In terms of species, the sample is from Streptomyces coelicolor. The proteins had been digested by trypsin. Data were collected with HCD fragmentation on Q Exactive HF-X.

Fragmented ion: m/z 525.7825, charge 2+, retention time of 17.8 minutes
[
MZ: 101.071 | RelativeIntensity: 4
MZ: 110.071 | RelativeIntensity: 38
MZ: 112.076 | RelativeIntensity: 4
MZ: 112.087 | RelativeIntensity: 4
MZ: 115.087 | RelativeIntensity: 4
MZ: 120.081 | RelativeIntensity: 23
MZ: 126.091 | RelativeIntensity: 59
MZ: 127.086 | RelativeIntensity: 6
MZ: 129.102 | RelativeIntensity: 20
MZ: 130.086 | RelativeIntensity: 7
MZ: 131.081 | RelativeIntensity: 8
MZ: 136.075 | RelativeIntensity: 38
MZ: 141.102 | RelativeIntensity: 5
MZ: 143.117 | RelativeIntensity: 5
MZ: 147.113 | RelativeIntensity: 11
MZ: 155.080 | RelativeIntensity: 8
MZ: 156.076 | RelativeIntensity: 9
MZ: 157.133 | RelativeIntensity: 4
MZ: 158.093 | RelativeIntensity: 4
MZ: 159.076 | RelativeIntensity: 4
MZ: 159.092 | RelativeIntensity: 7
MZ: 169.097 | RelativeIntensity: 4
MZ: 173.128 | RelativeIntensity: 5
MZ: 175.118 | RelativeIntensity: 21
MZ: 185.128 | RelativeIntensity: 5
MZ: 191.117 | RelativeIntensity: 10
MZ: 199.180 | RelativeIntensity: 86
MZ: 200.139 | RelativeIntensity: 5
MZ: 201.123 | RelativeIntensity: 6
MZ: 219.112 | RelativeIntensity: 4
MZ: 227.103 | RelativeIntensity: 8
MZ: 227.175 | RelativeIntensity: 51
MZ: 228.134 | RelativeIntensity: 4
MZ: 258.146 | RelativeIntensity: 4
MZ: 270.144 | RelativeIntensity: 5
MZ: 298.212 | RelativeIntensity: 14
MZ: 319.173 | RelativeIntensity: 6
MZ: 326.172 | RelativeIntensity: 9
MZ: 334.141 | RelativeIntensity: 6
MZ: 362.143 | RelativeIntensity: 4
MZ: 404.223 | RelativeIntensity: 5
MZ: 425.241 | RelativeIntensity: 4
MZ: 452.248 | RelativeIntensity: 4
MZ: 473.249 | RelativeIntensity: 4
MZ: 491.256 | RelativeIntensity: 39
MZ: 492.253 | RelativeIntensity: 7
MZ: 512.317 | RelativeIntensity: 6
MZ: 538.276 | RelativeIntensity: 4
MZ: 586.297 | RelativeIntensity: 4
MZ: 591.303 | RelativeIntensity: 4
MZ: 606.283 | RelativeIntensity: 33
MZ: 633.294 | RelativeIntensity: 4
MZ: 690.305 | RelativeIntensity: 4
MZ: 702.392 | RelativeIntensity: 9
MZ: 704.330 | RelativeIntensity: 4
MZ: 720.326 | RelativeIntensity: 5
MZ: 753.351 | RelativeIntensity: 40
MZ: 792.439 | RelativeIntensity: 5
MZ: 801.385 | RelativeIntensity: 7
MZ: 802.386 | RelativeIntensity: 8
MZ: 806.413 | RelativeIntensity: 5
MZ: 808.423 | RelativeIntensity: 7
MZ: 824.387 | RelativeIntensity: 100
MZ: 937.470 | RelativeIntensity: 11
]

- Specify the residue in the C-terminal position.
  It is arginine (R).

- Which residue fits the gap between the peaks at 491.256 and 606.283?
  The step is 115.027; aspartate (D) has residue mass 115.027 and matches it.

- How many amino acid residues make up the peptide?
  Its length is 10 residues.

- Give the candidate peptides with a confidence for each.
  1. LLAFDSTAGR (prob. 99%)

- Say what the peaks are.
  {"112.087": "imm R-NH3", "120.081": "imm F", "157.133": "int. LA-CO", "158.093": "y1-NH3", "175.118": "y1", "185.128": "int. LA", "191.117": "int. AF-CO", "199.180": "a2", "219.112": "int. AF", "227.175": "b2", "298.212": "b3", "334.141": "int. AFD", "404.223": "y4", "473.249": "y5-H2O", "491.256": "y5", "606.283": "y6", "753.351": "y7", "824.387": "y8", "937.470": "y9"}

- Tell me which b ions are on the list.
  b2 and b3.